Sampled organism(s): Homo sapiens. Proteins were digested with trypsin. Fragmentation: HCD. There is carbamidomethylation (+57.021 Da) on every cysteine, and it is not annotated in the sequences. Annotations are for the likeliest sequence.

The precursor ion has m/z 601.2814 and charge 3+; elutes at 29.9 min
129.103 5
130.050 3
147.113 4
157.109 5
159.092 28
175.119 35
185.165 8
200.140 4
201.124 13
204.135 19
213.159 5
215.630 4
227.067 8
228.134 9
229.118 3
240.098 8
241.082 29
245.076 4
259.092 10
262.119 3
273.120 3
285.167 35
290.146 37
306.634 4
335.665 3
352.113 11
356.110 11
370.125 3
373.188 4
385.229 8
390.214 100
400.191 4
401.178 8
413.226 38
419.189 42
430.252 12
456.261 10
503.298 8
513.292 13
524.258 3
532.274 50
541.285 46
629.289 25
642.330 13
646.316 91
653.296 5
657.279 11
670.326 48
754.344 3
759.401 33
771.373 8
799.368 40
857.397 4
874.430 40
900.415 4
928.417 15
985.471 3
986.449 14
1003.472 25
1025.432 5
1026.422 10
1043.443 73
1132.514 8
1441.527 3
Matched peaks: 175.12 [y1 +R], 290.15 [y2 +D], 419.19 [y3 +E], 532.27 [y4 +L], 646.32 [y5 +N], 759.40 [y6 +L], 874.43 [y7 +D], 1003.47 [y8 +E], 1132.51 [y9 +E], 285.17 [b2 +RQ], 413.23 [b3 +Q], 541.29 [b4 +Q], 670.33 [b5 +E], 335.67 [b5(2+)], 799.37 [b6 +E], 400.19 [b6(2+)], 928.42 [b7 +E], 1043.44 [b8 +D], 157.11 [y1-H2O], 273.12 [y2-NH3], 401.18 [y3-H2O], 629.29 [y5-NH3], 857.40 [y7-NH3], 986.45 [y8-NH3], 524.26 [b4-NH3], 653.30 [b5-NH3], 1025.43 [b8-H2O], 1026.42 [b8-NH3], 385.23 [a3], 513.29 [a4], 642.33 [a5], 771.37 [a6], 900.42 [a7], 200.14 [internal LN-CO], 201.12 [internal DL-CO], 227.07 [internal ED-H2O], 228.13 [internal LN], 229.12 [internal DL], 241.08 [internal EE-H2O], 245.08 [internal ED], 259.09 [internal EE]
Matches:
  RQQQEEEDLNLEDR 99%
Modifications: none | Calculated monoisotopic mass: 1800.8238 Da | Mass error: -0.8 ppm | Backbone bonds with an ion: 12 of 13 | Protein's organism: Homo sapiens | Residues the ladder does not order: R1-Q2